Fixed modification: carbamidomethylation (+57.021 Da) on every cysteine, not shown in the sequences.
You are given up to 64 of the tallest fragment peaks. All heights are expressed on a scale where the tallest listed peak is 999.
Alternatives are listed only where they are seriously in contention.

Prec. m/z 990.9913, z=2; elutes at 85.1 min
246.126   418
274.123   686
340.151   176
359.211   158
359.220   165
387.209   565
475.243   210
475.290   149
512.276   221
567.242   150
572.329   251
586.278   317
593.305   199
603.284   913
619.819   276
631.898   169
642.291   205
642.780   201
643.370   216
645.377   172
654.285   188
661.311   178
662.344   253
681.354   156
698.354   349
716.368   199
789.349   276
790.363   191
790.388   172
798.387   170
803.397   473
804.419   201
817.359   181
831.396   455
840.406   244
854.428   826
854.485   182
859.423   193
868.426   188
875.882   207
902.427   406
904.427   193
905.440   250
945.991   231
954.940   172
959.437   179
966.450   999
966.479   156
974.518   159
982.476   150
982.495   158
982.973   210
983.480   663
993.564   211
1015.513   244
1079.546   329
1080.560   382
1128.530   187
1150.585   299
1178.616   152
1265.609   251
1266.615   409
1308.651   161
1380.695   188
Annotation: a2+ at 246.126, b2+ at 274.123, a3+ at 359.211, b3+ at 387.209, y4+ at 572.329, b5+ at 603.284, y5+ at 643.370, b6-H2O+ at 698.354, b6+ at 716.368, y6+ at 803.397, b7+ at 831.396, y14++ at 854.428, b8+ at 902.427, y7+ at 966.450, prec-NH3++ at 982.476, prec-NH3++ isotope at 982.973, b9+ at 1015.513, y8+ at 1079.546, y9+ at 1150.585, y10+ at 1265.609
Leading candidate: CLLSEIDALYCAHFIR
Assignment confidence: almost certain
Modifications: only the fixed ones
Elemental formula: C88H137N23O25S2
Mass error: +4.2 ppm
Matched intensity: 47%
Backbone bonds with an ion: 10 of 15
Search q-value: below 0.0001
Measured neutral mass: 1979.968 Da
Order not fixed by the main ion series: C1-L2, S4-E5, H13-R16

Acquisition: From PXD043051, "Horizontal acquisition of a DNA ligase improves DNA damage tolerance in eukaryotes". In terms of species, the sample is from Adineta vaga. Sample conditions: material: whole animal soluble protein extract. The peptides come from proteins digested with trypsin. For these measurements the instrument was timsTOF Pro.